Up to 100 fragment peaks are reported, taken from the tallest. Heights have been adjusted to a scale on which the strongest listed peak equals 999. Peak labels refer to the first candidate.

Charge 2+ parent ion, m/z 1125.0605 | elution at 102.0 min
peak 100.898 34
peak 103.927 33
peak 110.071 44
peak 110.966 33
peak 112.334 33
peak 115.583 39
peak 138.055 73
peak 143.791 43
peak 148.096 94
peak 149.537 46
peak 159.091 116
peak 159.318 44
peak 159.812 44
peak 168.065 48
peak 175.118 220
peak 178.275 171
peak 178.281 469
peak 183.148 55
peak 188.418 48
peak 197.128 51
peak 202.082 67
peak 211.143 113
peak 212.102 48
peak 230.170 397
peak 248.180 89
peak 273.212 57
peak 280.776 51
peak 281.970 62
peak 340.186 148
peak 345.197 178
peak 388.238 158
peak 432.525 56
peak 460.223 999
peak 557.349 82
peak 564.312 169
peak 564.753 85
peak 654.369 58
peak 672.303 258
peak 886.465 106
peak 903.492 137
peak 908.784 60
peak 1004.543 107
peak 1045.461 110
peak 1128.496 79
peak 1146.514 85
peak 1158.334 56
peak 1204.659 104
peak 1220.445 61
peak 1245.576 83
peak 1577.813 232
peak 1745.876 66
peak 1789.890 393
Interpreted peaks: y1 175.118, y4 564.312, y7 903.492, y8 1004.543, y10 1204.659, y14 1577.813, y16 1789.890, b1 345.197, b2 460.223, b4 672.303, b8 1045.461, b9 1146.514, b10 1245.576, y7-NH3 886.465, b9-H2O 1128.496, int. PL-CO 183.148, int. PL 211.143, int. PLE 340.186, intact tag 230.170
Best candidate: (+229.16)-DDPDASSQTVTPLELFER [0.99]
Theoretical neutral mass: 2248.1062 Da
Intensity explained: 61%
Bonds covered: 9 of 17
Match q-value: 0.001
Measured neutral mass: 2248.106 Da
Stretches of unproven order: P3-D4, A5-Q8, P12-E14, L15-E17

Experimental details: Species listed for the study: Canis lupus familiaris and Angiostrongylus vasorum. The sample: material: serum; health: healthy; tmt channels: Angiostrongylus vasorum ESP-treated and PBS control, 5 dogs each; extract: post-polymer N-terminal peptides (TAILS). Cleavage enzyme: trypsin. Measured on Orbitrap Fusion Lumos (HCD).